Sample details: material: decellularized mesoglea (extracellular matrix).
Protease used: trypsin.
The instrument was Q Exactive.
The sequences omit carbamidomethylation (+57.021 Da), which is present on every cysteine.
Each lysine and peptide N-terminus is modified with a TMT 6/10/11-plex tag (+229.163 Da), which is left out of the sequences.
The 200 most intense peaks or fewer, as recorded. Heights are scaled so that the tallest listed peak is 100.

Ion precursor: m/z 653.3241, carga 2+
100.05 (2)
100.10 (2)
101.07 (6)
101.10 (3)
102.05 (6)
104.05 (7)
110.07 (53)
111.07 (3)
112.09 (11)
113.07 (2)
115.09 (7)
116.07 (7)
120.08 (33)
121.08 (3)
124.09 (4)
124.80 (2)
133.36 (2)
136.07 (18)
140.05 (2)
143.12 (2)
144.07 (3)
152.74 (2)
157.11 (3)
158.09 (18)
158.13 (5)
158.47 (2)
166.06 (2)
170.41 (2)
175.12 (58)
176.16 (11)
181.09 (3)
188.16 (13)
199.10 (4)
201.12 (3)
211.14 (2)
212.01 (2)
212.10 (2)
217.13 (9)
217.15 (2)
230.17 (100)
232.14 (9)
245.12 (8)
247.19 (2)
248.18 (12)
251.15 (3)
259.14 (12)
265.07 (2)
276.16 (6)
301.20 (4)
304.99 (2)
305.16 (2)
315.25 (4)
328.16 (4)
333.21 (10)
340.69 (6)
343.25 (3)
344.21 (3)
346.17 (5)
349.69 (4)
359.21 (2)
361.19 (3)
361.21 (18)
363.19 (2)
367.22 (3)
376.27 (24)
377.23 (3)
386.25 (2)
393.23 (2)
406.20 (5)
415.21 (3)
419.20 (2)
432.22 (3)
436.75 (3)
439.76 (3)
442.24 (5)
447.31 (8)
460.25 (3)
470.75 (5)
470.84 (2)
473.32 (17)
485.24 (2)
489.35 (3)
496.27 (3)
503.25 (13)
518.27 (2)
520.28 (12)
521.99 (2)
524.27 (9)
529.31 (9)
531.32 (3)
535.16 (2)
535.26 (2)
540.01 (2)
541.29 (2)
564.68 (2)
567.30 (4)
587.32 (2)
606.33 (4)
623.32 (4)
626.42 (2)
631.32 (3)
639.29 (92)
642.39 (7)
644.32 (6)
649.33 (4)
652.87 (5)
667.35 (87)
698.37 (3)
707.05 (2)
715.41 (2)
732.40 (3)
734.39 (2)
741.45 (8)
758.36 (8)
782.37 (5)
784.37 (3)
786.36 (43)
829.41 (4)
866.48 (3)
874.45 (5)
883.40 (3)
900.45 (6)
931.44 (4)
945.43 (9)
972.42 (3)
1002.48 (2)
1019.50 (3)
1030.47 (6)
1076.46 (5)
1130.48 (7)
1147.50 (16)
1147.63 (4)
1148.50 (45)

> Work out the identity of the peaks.
175.12	y1
276.16	y2
520.28	y4
667.35	y5
782.37	y6
945.43	y7
361.21	b1
524.27	b2
639.29	b3
786.36	b4
883.40	b5
1030.47	b6
157.11	y1-18
158.09	y1-17
259.14	y2-17
406.20	y3-17
503.25	y4-17
649.33	y5-18
333.21	a1
496.27	a2
1002.48	a6
644.32	parent-18^2
217.13	internal FP-28
245.12	internal FP
328.16	internal PFT-18
346.17	internal PFT
104.05	immonium M
112.09	immonium R-17
120.08	immonium F
136.07	immonium Y
230.17	intact tag
121.08	immonium F isotope

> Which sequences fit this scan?
MYDFPFTR, 99%